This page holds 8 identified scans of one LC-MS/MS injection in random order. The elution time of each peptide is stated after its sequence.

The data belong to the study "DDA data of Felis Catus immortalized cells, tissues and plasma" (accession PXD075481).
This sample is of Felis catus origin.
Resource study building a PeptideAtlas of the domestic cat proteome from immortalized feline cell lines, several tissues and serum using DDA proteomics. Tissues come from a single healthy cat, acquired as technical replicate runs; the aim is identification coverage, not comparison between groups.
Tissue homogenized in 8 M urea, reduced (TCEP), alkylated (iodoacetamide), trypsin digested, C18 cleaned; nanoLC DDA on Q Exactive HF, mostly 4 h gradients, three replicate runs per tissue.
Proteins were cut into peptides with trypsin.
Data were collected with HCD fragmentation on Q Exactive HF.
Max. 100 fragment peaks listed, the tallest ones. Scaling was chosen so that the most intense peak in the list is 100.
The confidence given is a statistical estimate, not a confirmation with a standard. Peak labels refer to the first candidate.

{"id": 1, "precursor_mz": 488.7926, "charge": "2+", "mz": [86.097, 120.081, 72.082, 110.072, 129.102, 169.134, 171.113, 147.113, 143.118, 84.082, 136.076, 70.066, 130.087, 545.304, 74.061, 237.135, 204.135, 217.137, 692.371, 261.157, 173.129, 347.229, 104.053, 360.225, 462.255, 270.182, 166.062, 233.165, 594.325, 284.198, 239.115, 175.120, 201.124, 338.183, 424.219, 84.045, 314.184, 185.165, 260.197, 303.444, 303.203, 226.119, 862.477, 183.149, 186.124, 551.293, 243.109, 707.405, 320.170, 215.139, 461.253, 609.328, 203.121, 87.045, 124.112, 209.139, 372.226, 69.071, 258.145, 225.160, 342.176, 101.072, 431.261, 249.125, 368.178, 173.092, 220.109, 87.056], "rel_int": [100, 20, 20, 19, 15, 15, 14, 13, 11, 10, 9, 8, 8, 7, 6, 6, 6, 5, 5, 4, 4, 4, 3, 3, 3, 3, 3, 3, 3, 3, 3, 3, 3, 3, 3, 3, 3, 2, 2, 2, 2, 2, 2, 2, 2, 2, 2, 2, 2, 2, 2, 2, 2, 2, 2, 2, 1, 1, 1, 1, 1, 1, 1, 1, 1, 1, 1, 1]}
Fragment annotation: y1 (147.113), y2 (261.157), y3 (424.219), y5 (594.325), y6 (707.405), b2 (171.113), b3 (270.182), y1-H2O (129.102), y1-NH3 (130.087), a2 (143.118), LGI internal (284.198), imm V (72.082), imm K-NH3 (84.082), imm L/I (86.097), imm N (87.056), imm Y (136.076)
ID: GLVLGIYNK
Reliability: 90%
Could also be: none found
Eluted at 53.9 min

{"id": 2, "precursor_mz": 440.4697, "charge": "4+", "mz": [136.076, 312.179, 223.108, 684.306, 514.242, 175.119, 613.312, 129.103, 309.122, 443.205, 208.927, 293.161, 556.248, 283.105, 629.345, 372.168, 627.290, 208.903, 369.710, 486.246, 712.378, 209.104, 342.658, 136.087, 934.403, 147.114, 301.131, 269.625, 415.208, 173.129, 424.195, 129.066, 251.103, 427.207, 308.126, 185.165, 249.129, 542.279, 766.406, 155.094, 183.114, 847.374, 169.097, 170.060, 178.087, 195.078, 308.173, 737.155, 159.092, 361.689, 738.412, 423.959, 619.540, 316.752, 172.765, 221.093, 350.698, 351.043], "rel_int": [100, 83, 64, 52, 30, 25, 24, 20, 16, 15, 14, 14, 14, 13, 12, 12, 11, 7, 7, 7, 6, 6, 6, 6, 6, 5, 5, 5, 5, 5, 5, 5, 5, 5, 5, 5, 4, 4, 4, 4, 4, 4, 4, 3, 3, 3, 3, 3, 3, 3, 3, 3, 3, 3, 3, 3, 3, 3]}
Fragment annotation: y1 (175.119), y2 (312.179), y3 (427.207), y4 (556.248), y5 (627.290), y6 (684.306), y6++ (342.658), y7 (847.374), y7++ (424.195), y8 (934.403), b4 (443.205), b5 (514.242), b6 (613.312), b7 (712.378), y4-H2O++ (269.625), a4 (415.208), a5 (486.246), GA internal (129.066), HA internal (209.104), YG internal (221.093), SY-CO internal (223.108), SY internal (251.103), YH internal (301.131), SYG internal (308.126), HAV internal (308.173), AYH internal (372.168), imm Y (136.076)
ID: AAYHAVVLSYGAEDHR
Reliability: 99%
Could also be: none found
Eluted at 39.6 min

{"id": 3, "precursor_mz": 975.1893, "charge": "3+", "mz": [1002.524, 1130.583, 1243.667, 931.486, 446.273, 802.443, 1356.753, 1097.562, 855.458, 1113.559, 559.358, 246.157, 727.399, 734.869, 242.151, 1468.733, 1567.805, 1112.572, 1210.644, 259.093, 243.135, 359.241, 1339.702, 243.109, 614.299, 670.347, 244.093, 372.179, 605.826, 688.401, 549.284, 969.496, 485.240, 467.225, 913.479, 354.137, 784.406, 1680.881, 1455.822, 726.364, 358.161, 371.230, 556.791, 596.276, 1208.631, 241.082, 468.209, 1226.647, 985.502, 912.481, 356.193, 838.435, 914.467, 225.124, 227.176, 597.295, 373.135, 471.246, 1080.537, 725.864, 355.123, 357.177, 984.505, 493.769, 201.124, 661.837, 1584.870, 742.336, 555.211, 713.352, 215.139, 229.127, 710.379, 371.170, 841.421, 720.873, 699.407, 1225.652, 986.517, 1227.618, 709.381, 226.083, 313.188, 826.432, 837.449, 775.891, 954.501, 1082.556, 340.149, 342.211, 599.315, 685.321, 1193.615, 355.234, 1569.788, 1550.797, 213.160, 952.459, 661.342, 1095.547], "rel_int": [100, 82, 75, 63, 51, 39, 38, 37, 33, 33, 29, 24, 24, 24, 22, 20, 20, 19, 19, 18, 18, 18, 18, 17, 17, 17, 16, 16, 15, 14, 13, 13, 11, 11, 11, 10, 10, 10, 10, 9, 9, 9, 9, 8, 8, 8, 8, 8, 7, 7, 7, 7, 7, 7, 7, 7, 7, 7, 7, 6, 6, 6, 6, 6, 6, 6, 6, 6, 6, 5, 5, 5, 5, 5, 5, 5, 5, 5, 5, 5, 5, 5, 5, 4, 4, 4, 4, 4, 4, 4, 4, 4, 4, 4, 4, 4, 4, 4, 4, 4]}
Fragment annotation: y2 (246.157), y3 (359.241), y4 (446.273), y5 (559.358), y6 (688.401), y7 (802.443), y8 (931.486), y9 (1002.524), y10 (1130.583), y11 (1243.667), y12 (1356.753), y13 (1455.822), y14 (1584.870), b3 (371.230), b6 (727.399), b7 (855.458), b8 (912.481), b9 (969.496), b10 (1097.562), b10++ (549.284), b11 (1210.644), b11++ (605.826), b12++ (670.347), b13 (1468.733), b13++ (734.869), b14 (1567.805), b14++ (784.406), b15 (1680.881), y2-NH3 (229.127), y3-NH3 (342.211), y8-H2O (913.479), y8-NH3 (914.467), y9-H2O (984.505), y9-NH3 (985.502), y10-H2O (1112.572), y10-NH3 (1113.559), y10-H2O++ (556.791), y11-H2O (1225.652), y11-NH3 (1226.647), b5-NH3 (597.295), b6-NH3 (710.379), b7-H2O (837.449), b7-NH3 (838.435), b10-NH3 (1080.537), b11-NH3 (1193.615), b12-H2O++ (661.342), b12-NH3++ (661.837), b13-H2O++ (725.864), b14-NH3++ (775.891), a6 (699.407), LS internal (201.124), VI internal (213.160), LE-CO internal (215.139), LE-H2O internal (225.124), IL internal (227.176), EE-H2O internal (241.082), QL internal (242.151), QGG internal (243.109), LE internal (243.135), DQ internal (244.093), EE internal (259.093), LQA internal (313.188), LED-H2O internal (340.149), EDQ-H2O internal (355.123), ILQ internal (355.234), LQGG internal (356.193), DQL internal (357.177), LED internal (358.161), QGGQ internal (371.170), LEE internal (372.179), EDQ internal (373.135), LEEV internal (471.246), DQLQ internal (485.240), b13-H2O++ 13C (726.364)
ID: KLEDQLQGGQLEEVILQAENELSLAR
Reliability: 99%
Could also be: none found
Eluted at 154.9 min

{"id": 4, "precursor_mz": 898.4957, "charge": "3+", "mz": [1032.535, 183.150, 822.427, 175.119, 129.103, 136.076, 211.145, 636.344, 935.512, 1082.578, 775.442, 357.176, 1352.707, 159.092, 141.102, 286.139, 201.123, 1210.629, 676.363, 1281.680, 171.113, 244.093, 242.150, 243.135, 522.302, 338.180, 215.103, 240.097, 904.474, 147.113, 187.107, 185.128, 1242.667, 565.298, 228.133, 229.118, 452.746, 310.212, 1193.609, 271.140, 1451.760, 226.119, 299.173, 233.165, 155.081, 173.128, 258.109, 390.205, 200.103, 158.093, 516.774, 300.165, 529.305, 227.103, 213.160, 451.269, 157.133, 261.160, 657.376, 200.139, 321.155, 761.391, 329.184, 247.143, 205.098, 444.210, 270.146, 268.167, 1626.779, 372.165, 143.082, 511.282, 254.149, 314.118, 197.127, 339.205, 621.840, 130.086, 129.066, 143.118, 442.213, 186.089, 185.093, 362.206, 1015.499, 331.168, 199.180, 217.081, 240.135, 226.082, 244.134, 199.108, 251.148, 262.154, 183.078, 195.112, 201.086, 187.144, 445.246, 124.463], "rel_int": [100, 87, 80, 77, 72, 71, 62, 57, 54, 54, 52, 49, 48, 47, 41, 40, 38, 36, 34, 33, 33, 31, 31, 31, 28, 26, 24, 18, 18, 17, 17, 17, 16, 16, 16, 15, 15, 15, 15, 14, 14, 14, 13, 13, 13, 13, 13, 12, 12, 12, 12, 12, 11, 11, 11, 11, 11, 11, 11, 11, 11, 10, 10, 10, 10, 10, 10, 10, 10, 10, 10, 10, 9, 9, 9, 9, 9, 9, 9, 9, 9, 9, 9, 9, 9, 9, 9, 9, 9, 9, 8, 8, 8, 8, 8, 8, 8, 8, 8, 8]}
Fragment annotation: y1 (175.119), y2 (338.180), y3 (451.269), y4 (522.302), y5 (636.344), y6 (822.427), y7 (935.512), y8 (1082.578), y9 (1210.629), y10 (1281.680), y11 (1352.707), y12 (1451.760), b5 (529.305), b6 (676.363), b7 (775.442), b8 (904.474), b8++ (452.746), b9 (1032.535), b9++ (516.774), b10++ (565.298), b11 (1242.667), b11++ (621.840), y1-NH3 (158.093), y2-NH3 (321.155), y9-NH3 (1193.609), b5-H2O (511.282), b9-NH3 (1015.499), AA internal (143.082), VA-CO internal (143.118), AL-CO internal (157.133), VA internal (171.113), PL-CO internal (183.150), AL internal (185.128), NA internal (186.089), AQ internal (200.103), VE-CO internal (201.123), PL internal (211.145), LV internal (213.160), QP internal (226.119), VE internal (229.118), IF-CO internal (233.165), EQ-H2O internal (240.097), VAA internal (242.150), FV internal (247.143), EQ internal (258.109), IF internal (261.160), AAQ internal (271.140), NAL internal (299.173), PLV internal (310.212), QPL internal (339.205), VEQ internal (357.176), TIF internal (362.206), WNA internal (372.165), imm Y (136.076), imm W (159.092)
ID: KGETIFVEQPLVAAQFLWNALYR
Reliability: 99%
Could also be: none found
Eluted at 178.8 min

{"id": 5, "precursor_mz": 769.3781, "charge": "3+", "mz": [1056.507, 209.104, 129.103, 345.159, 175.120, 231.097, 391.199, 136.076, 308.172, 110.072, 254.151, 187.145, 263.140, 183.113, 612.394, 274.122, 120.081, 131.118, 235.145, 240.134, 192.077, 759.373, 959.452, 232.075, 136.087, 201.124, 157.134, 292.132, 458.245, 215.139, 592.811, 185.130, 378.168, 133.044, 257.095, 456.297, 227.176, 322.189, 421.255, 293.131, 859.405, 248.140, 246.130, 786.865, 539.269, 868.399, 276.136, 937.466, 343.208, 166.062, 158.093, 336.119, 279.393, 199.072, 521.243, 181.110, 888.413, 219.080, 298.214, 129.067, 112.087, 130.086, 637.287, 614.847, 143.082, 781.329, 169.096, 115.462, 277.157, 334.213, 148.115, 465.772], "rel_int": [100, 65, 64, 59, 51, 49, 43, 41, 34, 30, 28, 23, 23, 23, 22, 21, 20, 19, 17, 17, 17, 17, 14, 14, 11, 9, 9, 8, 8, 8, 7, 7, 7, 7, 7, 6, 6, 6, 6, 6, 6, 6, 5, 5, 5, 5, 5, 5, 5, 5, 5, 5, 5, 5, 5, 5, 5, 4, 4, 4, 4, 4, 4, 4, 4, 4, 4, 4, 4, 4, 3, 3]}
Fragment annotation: y1 (175.120), y3 (343.208), y8 (759.373), y9 (888.413), y10 (959.452), y11 (1056.507), y12++ (592.811), y16++ (786.865), y17++ (868.399), b2 (274.122), b3 (345.159), b4 (458.245), y1-NH3 (158.093), a2 (246.130), ALL internal (298.214), YGD internal (336.119), imm R-NH3 (112.087), imm C(cam) (133.044), imm Y (136.076)
ID: LC[+57.0215]ALLYGDSEKPAESGGSQPAR
Reliability: 99%
Could also be: none found
Eluted at 45.2 min

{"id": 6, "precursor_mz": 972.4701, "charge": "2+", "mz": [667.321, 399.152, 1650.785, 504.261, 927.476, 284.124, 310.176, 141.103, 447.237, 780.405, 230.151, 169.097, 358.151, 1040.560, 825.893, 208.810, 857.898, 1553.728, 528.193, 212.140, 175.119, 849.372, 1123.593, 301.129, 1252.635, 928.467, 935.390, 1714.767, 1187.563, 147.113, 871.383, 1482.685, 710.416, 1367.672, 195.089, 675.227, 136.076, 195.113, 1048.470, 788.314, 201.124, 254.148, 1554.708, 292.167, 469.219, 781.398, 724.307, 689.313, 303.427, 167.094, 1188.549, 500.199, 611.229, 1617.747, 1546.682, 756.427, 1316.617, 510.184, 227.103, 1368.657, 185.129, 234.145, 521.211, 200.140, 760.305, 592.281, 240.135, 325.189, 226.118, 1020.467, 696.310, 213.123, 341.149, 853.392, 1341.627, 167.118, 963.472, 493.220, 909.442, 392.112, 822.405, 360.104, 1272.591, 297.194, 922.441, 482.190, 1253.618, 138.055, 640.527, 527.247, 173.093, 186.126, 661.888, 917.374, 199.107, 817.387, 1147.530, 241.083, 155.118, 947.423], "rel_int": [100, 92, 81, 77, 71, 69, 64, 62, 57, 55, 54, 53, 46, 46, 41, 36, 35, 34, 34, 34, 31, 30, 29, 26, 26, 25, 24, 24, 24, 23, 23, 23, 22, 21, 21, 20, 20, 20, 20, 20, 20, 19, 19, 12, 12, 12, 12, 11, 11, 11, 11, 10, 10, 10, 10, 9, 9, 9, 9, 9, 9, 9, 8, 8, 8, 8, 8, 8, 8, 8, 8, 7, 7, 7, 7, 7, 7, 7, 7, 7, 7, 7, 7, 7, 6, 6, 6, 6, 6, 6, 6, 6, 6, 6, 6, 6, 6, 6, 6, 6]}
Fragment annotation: y1 (147.113), y2 (310.176), y3 (447.237), y4 (504.261), y5 (667.321), y6 (780.405), y7 (927.476), y8 (1040.560), y12 (1546.682), y13 (1617.747), y14 (1714.767), y14++ (857.898), b2 (230.151), y2-H2O (292.167), y9-CH4SO (1123.593), y10-CH4SO (1252.635), y11-CH4SO (1367.672), y12-CH4SO (1482.685), y13-CH4SO (1553.728), y14-CH4SO (1650.785), y14-CH4SO++ (825.893), y14-NH3++ (849.372), b2-H2O (212.140), b2-NH3 (213.123), precursor-H2O++ (963.472), PAD internal (284.124), KPA internal (297.194), YGH internal (358.151), DDE internal (360.104), DEM[+15.9949] internal (392.112), PADD internal (399.152), PADDE internal (528.193), PADDEM[+15.9949] internal (675.227), imm Y (136.076)
ID: TKPADDEM[+15.9949]LFIYGHYK
Reliability: 99%
Could also be: none found
Eluted at 55.0 min

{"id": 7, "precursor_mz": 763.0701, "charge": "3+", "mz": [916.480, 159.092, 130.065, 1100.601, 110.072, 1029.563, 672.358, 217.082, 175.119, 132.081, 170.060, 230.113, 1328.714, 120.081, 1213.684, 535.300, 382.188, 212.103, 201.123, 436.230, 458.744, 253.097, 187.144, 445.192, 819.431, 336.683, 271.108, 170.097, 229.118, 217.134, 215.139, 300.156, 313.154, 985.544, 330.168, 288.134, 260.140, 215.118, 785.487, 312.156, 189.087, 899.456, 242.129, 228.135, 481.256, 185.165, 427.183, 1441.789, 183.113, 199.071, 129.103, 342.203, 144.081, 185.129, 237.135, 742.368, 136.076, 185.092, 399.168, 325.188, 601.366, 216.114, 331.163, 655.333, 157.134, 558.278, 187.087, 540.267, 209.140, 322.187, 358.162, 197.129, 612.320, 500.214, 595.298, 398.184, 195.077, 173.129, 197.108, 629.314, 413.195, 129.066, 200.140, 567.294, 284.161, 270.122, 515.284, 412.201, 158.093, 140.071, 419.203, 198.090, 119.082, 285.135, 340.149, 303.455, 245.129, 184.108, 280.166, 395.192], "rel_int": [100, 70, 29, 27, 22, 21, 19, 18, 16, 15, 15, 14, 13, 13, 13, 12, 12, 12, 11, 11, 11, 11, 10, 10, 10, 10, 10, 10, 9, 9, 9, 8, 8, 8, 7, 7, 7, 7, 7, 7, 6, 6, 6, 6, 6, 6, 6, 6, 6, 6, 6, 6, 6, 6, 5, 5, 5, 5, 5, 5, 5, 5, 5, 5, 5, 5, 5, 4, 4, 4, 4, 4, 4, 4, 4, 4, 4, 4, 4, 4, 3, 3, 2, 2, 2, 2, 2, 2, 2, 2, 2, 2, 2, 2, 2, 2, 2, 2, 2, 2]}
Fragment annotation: y1 (175.119), y2 (322.187), y3 (436.230), y4 (535.300), y5 (672.358), y5++ (336.683), y6 (819.431), y7 (916.480), y7++ (458.744), y8 (1029.563), y8++ (515.284), y9 (1100.601), y10 (1213.684), y11 (1328.714), y12 (1441.789), b2 (288.134), y1-NH3 (158.093), y3-NH3 (419.203), y5-NH3 (655.333), y7-NH3 (899.456), b2-H2O (270.122), b3-H2O (398.184), b3-NH3 (399.168), b4-NH3 (500.214), b5-H2O (612.320), a2 (260.140), LA-CO internal (157.134), LS-CO internal (173.129), LS-H2O internal (183.113), LA internal (185.129), TL-CO internal (187.144), SE-CO internal (189.087), TL-H2O internal (197.129), SE-H2O internal (199.071), LS internal (201.123), HV-CO internal (209.140), TQ-H2O internal (212.103), TL internal (215.139), SE internal (217.082), PF-CO internal (217.134), LD internal (229.118), TQ internal (230.113), HV internal (237.135), PF internal (245.129), FH internal (285.135), DLA internal (300.156), LSE-H2O internal (312.156), TQT-H2O internal (313.154), LSE internal (330.168), TQT internal (331.163), ELD-H2O internal (340.149), LDL internal (342.203), ELD internal (358.162), PFH internal (382.188), SELD internal (445.192), PFHV internal (481.256), PFHVN internal (595.298), PFHVNF internal (742.368), imm H (110.072), imm F (120.081), imm W (159.092)
ID: WTQTLSELDLALPFHVNFR
Reliability: 99%
Could also be: none found
Eluted at 128.1 min

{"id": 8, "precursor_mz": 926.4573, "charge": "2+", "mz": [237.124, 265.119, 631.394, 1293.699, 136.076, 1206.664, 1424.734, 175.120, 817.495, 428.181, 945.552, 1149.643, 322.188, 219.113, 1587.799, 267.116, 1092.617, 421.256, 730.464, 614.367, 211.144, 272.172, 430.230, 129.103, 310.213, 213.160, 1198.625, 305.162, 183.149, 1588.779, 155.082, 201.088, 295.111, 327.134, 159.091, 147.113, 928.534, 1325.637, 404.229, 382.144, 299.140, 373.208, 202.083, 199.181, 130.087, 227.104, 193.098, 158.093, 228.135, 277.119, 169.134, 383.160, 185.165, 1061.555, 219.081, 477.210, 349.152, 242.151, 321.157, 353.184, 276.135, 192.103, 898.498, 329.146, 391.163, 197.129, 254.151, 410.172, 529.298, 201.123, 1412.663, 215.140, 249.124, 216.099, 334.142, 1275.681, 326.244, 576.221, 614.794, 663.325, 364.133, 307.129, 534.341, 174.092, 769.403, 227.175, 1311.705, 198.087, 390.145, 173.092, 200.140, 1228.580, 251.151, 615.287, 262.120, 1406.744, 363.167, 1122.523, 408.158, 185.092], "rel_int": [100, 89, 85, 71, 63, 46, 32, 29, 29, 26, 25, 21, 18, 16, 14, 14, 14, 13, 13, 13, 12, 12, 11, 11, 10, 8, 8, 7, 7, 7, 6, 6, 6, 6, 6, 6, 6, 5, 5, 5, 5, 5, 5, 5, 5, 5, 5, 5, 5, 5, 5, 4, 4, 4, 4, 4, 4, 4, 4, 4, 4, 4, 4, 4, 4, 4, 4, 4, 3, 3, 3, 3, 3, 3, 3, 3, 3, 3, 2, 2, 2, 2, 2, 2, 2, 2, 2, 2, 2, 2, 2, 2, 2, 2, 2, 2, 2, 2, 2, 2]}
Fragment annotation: y1 (175.120), y2 (322.188), y3 (421.256), y4 (534.341), y5 (631.394), y6 (730.464), y7 (817.495), y8 (945.552), y9 (1092.617), y10 (1149.643), y11 (1206.664), y12 (1293.699), y13 (1424.734), y14 (1587.799), b2 (265.119), b3 (428.181), y1-NH3 (158.093), y2-NH3 (305.162), y3-NH3 (404.229), y5-NH3 (614.367), y8-NH3 (928.534), y12-H2O (1275.681), b3-H2O (410.172), a2 (237.124), VP-CO internal (169.134), PI-CO internal (183.149), IV-CO internal (185.165), VP internal (197.129), QS-H2O internal (198.087), SGG internal (202.083), PI internal (211.144), IV internal (213.160), QS internal (216.099), MS internal (219.081), GGF internal (262.120), YM-CO internal (267.116), FQ internal (276.135), YM internal (295.111), YY-CO internal (299.140), VPI internal (310.213), YY internal (327.134), SGGF internal (349.152), FQS internal (363.167), YMS-H2O internal (364.133), YMS internal (382.144), imm Y (136.076)
ID: TYYMSGGFQSVPIVFR
Reliability: 99%
Could also be: none found
Eluted at 96.7 min